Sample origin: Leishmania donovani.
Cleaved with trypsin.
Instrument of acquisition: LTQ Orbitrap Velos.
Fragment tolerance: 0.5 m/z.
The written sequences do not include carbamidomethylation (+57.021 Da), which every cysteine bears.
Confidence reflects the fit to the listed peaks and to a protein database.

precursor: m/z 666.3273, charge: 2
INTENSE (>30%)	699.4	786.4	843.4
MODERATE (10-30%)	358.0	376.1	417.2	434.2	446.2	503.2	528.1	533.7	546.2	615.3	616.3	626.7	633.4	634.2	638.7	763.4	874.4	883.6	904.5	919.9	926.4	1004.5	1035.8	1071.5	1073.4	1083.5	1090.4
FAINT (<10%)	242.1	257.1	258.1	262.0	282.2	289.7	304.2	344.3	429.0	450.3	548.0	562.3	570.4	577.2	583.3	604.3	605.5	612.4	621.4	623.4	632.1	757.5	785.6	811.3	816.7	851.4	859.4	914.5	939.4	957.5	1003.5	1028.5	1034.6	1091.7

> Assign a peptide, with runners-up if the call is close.
- GAISCGSPVQAER, probability 99%

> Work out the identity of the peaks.
b3 242.1, y2 304.2, y4 503.2, b6 546.2, b7-H2O 615.3, b7 633.4, y6 699.4, y7 786.4, b9-H2O 811.3, y8 843.4, b10-H2O 939.4, b10 957.5, y9 1003.5, b11 1028.5, y10 1090.4

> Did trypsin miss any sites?
There are none.